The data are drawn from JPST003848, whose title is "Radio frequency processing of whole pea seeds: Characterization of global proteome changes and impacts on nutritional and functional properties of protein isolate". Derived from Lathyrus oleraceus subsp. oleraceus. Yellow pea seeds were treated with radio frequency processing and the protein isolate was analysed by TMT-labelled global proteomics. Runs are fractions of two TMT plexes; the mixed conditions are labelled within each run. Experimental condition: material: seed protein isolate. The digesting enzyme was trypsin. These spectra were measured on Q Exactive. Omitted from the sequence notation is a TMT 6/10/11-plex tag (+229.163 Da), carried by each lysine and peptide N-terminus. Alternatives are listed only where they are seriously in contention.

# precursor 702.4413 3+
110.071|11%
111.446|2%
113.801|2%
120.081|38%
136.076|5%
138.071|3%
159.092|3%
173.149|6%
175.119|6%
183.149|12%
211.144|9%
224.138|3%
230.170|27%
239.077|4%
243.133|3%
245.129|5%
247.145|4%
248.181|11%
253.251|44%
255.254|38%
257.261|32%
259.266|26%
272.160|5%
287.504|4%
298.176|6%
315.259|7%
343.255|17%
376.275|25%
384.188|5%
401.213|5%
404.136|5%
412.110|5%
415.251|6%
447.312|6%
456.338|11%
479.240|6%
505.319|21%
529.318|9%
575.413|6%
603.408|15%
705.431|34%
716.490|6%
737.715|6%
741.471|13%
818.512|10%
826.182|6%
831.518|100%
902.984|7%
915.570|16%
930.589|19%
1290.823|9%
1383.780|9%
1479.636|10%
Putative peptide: ILFLDVIFPLSLEK
Conf.: near certain
Mods: only the fixed ones; Molecular formula: C98[13C]8H171N17[15N]2O24; Precursor mass error: +3.2 ppm; Taxon: Pisum sativum; Observed mass: 2104.302 Da; Stretches of unproven order: I7-F8, S11-L12
Ions assigned: 376.275 [y1+] | 505.319 [y2+] | 705.431 [y4+] | 818.512 [y5+] | 915.570 [y6+] | 343.255 [b1+] | 456.338 [b2+] | 603.408 [b3+] | 716.490 [b4+] | 831.518 [b5+] | 930.589 [b6+] | 315.259 [a1+] | 575.413 [a3+] | 183.149 [internal-PL-CO] | 211.144 [internal-PL] | 243.133 [internal-LE] | 245.129 [internal-FP] | 298.176 [internal-PLS] | 120.081 [imm F] | 230.170 [whole tag]